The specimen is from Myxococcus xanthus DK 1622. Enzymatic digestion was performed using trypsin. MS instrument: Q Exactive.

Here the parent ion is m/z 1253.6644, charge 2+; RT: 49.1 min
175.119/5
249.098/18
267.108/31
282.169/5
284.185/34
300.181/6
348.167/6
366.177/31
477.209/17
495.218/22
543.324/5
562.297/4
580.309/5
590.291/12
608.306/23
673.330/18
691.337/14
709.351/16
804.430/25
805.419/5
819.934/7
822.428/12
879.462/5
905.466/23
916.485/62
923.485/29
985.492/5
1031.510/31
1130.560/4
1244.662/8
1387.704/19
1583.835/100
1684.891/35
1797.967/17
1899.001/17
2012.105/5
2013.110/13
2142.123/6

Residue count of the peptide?
25 amino acid residues.

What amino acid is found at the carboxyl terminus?
R, that is, arginine.

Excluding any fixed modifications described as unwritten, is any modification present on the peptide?
The answer is no.

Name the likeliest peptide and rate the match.
#1 EHVELTLTPVGSLVDGSAGTPVTAR, probability 0.99

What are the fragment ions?
175.119 (y1), 543.324 (y5), 916.485 (y10), 1031.510 (y11), 1387.704 (y15), 1583.835 (y17), 1684.891 (y18), 1797.967 (y19), 1899.001 (y20), 2012.105 (y21), 267.108 (b2), 366.177 (b3), 495.218 (b4), 608.306 (b5), 709.351 (b6), 822.428 (b7), 923.485 (b8), 249.098 (b2-H2O), 348.167 (b3-H2O), 477.209 (b4-H2O), 590.291 (b5-H2O), 691.337 (b6-H2O), 804.430 (b7-H2O), 905.466 (b8-H2O), 2142.123 (b22-H2O), 580.309 (a5), 1244.662 (parent-H2O^2)